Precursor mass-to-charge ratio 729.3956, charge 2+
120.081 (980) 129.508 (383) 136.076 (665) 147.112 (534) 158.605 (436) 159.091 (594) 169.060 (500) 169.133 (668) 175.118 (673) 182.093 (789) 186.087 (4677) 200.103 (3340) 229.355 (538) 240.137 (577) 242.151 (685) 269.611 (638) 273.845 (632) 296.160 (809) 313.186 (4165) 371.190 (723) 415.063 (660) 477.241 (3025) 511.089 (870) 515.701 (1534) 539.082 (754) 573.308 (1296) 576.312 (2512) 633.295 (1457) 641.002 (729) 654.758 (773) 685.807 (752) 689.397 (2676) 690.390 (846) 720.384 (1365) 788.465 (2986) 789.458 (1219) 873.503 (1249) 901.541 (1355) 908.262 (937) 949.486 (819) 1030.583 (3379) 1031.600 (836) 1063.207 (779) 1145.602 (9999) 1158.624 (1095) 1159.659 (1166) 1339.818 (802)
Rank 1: GQIQ[Deamidated]EIVLVGGSTR
Assignment confidence: medium
Could also be: GQIQEIVLVGGSTR with an M+1 precursor (very low)
Protein: Heat shock-related 70 kDa protein 2 (HSPA2, P54652)
Location: 332-345
Protein's organism: Homo sapiens
What each peak is, taking the likeliest candidate:
169.060  b2-17
175.118  y1
186.087  b2
371.190  internal QIQ[Deamidated]
477.241  y5
576.312  y6
689.397  y7
720.384  precursor-18^2
788.465  y8
901.541  y9
1030.583  y10

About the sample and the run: Sample: Homo sapiens. For digestion, trypsin was used. Precursors were fragmented using HCD.